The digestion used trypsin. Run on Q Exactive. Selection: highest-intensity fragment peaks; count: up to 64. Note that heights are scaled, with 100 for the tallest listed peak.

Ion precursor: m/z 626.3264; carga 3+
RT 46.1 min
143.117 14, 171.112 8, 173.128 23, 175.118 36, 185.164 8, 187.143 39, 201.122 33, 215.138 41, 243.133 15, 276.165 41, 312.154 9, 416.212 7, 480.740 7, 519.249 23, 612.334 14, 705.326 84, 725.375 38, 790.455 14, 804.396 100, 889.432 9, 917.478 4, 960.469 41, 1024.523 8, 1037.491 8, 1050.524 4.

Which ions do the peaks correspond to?
175.118 → y1 +R
276.165 → y2 +T
519.249 → y4 +QD
705.326 → y5 +W
804.396 → y6 +V
917.478 → y7 +I
416.212 → b4
612.334 → b6 +PV
889.432 → b8 +YN
960.469 → b9 +A
480.740 → b9(2+)

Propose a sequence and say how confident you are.
- KTGEPVYNAIVWQDTR (0.99)

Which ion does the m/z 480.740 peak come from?
m/z 480.740 corresponds to b9(2+), i.e. the first 9 residues (KTGEPVYNA), charge 2+.